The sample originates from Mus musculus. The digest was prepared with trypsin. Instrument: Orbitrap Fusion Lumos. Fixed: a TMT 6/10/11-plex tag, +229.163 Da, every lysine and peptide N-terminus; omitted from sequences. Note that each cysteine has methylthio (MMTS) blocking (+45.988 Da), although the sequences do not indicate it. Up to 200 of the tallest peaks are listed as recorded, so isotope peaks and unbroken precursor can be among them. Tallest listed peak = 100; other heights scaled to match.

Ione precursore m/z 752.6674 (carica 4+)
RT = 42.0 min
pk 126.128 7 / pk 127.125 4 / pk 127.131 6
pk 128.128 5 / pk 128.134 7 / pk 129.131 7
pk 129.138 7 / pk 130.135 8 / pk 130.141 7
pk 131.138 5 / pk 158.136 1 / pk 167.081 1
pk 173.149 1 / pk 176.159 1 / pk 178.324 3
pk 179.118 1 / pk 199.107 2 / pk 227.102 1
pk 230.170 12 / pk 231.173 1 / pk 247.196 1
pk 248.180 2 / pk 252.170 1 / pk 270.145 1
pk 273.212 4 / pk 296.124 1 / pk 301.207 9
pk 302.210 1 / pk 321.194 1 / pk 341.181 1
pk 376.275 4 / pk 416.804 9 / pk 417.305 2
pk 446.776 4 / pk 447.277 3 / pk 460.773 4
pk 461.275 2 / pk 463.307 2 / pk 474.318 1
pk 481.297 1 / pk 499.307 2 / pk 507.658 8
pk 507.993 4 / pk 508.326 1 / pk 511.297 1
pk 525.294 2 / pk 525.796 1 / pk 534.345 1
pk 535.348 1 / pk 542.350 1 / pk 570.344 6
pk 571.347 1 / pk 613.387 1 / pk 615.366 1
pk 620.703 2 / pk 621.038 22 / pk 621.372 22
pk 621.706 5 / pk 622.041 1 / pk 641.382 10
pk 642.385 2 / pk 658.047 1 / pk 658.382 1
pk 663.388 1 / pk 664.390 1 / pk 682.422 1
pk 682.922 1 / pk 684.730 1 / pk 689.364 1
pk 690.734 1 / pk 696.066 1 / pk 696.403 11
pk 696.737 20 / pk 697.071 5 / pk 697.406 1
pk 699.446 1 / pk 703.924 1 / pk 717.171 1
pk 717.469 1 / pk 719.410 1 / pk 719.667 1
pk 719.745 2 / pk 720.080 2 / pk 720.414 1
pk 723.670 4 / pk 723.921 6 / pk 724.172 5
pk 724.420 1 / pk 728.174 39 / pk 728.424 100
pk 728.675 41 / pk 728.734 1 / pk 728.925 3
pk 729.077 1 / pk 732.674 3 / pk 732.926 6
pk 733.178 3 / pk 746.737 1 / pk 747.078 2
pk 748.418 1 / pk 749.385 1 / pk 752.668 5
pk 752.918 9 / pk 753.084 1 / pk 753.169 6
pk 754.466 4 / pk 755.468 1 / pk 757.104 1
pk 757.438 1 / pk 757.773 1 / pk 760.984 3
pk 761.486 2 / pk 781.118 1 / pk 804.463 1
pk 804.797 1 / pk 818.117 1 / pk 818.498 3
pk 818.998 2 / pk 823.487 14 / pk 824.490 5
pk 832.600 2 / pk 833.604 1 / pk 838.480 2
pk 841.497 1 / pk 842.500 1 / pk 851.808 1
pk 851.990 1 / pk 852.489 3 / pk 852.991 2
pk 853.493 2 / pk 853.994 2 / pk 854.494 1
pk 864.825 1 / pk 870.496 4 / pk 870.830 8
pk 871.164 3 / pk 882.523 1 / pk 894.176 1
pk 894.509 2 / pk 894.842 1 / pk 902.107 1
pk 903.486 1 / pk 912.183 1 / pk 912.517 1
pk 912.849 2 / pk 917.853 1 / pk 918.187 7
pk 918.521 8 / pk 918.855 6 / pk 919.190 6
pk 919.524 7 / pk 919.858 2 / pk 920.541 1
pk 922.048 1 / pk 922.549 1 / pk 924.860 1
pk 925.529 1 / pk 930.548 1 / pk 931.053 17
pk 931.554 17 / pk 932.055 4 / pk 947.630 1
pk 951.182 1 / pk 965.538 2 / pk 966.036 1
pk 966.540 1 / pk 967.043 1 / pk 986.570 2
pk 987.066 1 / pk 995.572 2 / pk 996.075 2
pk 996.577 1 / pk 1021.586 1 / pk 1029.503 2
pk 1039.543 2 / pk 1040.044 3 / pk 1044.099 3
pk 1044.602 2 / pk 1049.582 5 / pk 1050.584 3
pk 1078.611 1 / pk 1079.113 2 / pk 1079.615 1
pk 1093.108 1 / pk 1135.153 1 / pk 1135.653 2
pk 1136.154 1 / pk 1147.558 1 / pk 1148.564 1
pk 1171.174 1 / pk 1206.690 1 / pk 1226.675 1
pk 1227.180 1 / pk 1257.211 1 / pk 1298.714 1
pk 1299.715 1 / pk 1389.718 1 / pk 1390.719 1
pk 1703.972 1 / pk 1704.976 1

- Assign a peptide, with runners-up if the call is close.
  APTAALS[Phospho]PEPQDSKEDVKK (99%)

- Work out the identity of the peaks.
  126.128 (tag reporter), 127.125 (tag reporter), 127.131 (tag reporter), 128.128 (tag reporter), 128.134 (tag reporter), 129.131 (tag reporter), 129.138 (tag reporter), 130.135 (tag reporter), 130.141 (tag reporter), 131.138 (tag reporter), 230.170 (intact tag), 231.173 (intact tag isotope), 270.145 (internal PTA), 273.212 (a1), 301.207 (b1), 302.210 (b1 isotope), 341.181 (internal PTAA), 376.275 (y1), 416.804 (y3++), 417.305 (y3++ isotope), 474.318 (y4++), 481.297 (b3-H2O), 499.307 (b3), 507.658 (y7+++), 507.993 (y7+++ isotope), 508.326 (y7+++ 2nd isotope), 542.350 (a4), 570.344 (b4), 571.347 (b4 isotope), 613.387 (a5), 621.038 (y10+++), 621.372 (y10+++ isotope), 621.706 (y10+++ 2nd isotope), 622.041 (y10+++ 3rd isotope), 641.382 (b5), 642.385 (b5 isotope), 689.364 (internal DSKE), 696.403 (y12+++), 696.737 (y12+++ isotope), 697.071 (y12+++ 2nd isotope), 697.406 (y12+++ 3rd isotope), 717.469 (y6++), 728.174 (parent-H3PO4++++), 728.424 (parent-H3PO4++++ isotope), 728.675 (parent-H3PO4++++ 2nd isotope), 728.925 (parent-H3PO4++++ 3rd isotope), 748.418 (parent-NH3++++), 752.668 (parent++++), 752.918 (parent++++ isotope), 753.169 (parent++++ 2nd isotope), 754.466 (b6), 755.468 (b6 isotope), 760.984 (y7++), 761.486 (y7++ isotope), 818.498 (y8++), 818.998 (y8++ isotope), 823.487 (b7-H3PO4), 824.490 (b7-H3PO4 isotope), 832.600 (y3), 833.604 (y3 isotope), 882.523 (y9++), 920.541 (b8-H3PO4), 922.048 (y10-H2O++), 922.549 (y10-H2O++ isotope), 931.053 (y10++), 931.554 (y10++ isotope), 932.055 (y10++ 2nd isotope), 947.630 (y4), 986.570 (y11-H2O++), 987.066 (y11-H2O++ isotope), 995.572 (y11++), 996.075 (y11++ isotope), 996.577 (y11++ 2nd isotope), 1039.543 (b16-H3PO4++), 1040.044 (b16-H3PO4++ isotope), 1044.099 (y12++), 1044.602 (y12++ isotope), 1049.582 (b9-H3PO4), 1050.584 (b9-H3PO4 isotope), 1078.611 (y13-H3PO4++), 1079.113 (y13-H3PO4++ isotope), 1079.615 (y13-H3PO4++ 2nd isotope), 1135.153 (y14-H3PO4++), 1135.653 (y14-H3PO4++ isotope), 1136.154 (y14-H3PO4++ 2nd isotope), 1147.558 (b9), 1148.564 (b9 isotope), 1389.718 (b12-H3PO4), 1390.719 (b12-H3PO4 isotope)

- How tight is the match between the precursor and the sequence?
  theoretical_mz=752.6685; error=-1.5 ppm.

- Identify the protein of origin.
  Scaffold attachment factor B1 (Safb, D3YXK2), residues 360 to 378; number of other genes with the same peptide: 2.

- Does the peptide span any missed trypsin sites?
  Uncut after K14 and K18; total 2.

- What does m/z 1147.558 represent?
  m/z 1147.558 is b9: the first 9 residues (APTAALSPE), charge 1+.